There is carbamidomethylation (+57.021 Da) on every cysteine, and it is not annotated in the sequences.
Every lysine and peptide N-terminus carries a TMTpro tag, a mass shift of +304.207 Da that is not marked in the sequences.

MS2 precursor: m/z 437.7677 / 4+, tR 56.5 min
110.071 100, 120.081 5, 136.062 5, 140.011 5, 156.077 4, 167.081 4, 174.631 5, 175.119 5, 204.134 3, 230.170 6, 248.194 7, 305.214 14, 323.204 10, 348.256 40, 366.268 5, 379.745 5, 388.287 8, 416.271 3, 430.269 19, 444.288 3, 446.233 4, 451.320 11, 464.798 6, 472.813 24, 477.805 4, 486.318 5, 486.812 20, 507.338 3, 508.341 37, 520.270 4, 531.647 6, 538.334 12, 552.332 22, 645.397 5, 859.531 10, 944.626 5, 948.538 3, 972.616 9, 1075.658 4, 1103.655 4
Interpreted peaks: y_1+ 451.32, y_2+ 508.34, b_3+ 645.40, b_3++ 323.20, b_4++ 379.75, b_5+ 859.53, b_5++ 430.27, b_6+ 972.62, b_6++ 486.81, b_7+ 1103.66, b_7++ 552.33, b_6-H2O++ 477.81, a_6+ 944.63, a_7+ 1075.66, imm. H 110.07, intact tag 305.21
Best candidate: RPSLTIMHGK
Certainty: 99%
Competing matches: none
Modifications: only the fixed ones
Elemental formula: C65[13C]14H136N18[15N]4O19S
Precursor mass error: -0.4 ppm
Share of listed intensity explained: 61%
Backbone bonds with an ion: 7 of 9
Protein's organism: Rattus norvegicus
Observed mass: 1747.042 Da

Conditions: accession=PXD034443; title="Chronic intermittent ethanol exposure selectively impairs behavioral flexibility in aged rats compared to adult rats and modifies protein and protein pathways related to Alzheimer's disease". The biological material was derived from Rattus norvegicus. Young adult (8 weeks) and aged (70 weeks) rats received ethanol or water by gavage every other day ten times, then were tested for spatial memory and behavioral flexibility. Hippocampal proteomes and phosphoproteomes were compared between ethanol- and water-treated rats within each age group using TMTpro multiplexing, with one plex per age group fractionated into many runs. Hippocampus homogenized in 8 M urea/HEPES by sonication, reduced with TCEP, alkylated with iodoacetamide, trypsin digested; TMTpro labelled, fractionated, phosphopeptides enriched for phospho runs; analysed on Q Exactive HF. The sample: material: hippocampus; time: aged (70 weeks old at start); extract: phosphopeptide enrichment; tmt mix: ethanol gavage and water gavage rats; fraction: 4. The digesting enzyme was trypsin. Acquired on Q Exactive HF.